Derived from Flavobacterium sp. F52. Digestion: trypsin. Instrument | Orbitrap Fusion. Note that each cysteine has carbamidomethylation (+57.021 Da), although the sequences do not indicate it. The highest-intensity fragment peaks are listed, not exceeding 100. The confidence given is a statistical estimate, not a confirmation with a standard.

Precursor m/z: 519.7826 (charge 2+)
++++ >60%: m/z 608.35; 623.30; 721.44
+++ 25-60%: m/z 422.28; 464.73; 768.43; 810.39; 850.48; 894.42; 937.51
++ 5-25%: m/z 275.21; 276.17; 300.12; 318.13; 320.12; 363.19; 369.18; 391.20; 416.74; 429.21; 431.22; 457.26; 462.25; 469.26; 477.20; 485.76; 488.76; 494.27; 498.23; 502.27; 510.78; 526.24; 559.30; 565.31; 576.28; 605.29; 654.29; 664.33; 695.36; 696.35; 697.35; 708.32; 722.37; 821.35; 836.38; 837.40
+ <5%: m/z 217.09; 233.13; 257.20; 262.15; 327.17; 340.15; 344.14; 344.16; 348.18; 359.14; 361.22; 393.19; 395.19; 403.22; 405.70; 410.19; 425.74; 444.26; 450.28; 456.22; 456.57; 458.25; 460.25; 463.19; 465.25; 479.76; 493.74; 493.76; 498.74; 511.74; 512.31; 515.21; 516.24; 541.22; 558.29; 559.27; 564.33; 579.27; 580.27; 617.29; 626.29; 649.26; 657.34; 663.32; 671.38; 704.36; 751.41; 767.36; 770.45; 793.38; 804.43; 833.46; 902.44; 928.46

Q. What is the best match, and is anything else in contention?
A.
  TSEIWFKK, secure, 99%

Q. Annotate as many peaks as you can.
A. y2 275.21 | b3-18 300.12 | b3 318.13 | y5^2+ 361.22 | a4 403.22 | y6-18^2+ 416.74 | y3 422.28 | y6^2+ 425.74 | EIW internal 429.21 | b4 431.22 | y7-18^2+ 460.25 | WFK internal 462.25 | y7^2+ 469.26 | prec-18^2+ 510.78 | EIWF internal 576.28 | y4 608.35 | b5 617.29 | y5 721.44 | y6-17 833.46 | y6 850.48 | y7 937.51

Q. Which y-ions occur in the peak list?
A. y2, y3, y4, y5, y6 and y7.

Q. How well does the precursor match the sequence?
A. By calculation the m/z is 519.7846, which means an error of -3.8 ppm.

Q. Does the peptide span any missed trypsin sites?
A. 1, after K7.

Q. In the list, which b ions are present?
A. b3, b4 and b5.